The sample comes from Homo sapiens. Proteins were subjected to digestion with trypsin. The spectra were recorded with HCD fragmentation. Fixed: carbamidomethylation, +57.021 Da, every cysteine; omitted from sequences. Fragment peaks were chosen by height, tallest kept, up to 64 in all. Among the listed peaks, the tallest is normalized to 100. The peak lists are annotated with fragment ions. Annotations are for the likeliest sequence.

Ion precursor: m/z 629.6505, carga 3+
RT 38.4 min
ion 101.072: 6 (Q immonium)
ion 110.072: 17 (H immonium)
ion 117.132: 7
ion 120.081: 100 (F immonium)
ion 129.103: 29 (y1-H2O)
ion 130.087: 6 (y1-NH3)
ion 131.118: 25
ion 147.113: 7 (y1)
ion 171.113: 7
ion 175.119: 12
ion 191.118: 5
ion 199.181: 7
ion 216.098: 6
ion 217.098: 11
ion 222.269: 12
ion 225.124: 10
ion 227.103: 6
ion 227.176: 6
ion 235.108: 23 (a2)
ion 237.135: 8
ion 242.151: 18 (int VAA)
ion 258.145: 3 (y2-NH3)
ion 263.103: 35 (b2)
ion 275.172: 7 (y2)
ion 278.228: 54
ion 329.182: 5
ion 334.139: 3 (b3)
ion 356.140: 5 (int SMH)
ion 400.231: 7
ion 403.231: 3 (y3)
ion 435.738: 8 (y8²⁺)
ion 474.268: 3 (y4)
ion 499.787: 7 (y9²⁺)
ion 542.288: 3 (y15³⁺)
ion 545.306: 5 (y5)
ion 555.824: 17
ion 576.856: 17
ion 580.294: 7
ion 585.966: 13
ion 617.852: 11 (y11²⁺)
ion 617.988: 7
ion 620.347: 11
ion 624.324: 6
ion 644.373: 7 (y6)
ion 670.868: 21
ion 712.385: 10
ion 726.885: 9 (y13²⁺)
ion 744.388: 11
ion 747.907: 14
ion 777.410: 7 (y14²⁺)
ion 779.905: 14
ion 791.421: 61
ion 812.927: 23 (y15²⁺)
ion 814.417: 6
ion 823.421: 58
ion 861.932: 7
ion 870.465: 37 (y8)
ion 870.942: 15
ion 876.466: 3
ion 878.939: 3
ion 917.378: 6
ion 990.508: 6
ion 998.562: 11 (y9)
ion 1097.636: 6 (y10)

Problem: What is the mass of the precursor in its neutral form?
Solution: From (m/z − 1.00728) × 3 we get 1885.930 Da.

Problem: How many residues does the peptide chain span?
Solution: Number of residues: 17.

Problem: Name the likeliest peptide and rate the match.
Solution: FDATSMHVKPQ[Deamidated]VAAQQK
Confidence: 0.99
Next best: -